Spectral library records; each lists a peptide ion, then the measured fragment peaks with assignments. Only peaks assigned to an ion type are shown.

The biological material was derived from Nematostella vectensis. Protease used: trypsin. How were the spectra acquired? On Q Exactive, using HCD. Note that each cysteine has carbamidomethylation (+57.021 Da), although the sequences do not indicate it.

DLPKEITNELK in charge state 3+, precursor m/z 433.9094
102.055[57] <imm(E)>
129.102[705] <y1-H2O>
130.086[120] <y1-NH3>
147.113[217] <y1>
187.144[183] <int. IT-CO>
201.123[1000] <a2>
215.139[55] <int. IT>
216.098[33] <int. TN>
226.155[141] <int. PK>
229.118[101] <b2>
243.134[50] <int. EI>
260.196[103] <y2>
355.197[70] <int. PKE>
371.228[33] <y3-H2O>
468.283[34] <int. LPKE>
487.780[60] <y8^2+>
503.280[62] <y4>
536.305[234] <y9^2+>
604.328[83] <y5>
717.412[51] <y6>
846.455[192] <y7>
974.553[51] <y8>
Confidence in the match: 0.99

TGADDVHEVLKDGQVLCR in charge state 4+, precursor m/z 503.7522
159.076[323] <b2>
175.119[204] <y1>
302.100[216] <int. ADD>
448.234[715] <y3>
479.251[284] <y8-H2O^2+>
485.257[400] <y12^3+>
488.259[311] <y8^2+>
547.300[288] <y4>
637.652[258] <y17^3+>
675.360[216] <y5>
727.382[663] <y12^2+>
732.384[285] <y6>
847.405[1000] <y7>
Confidence in the match: 0.99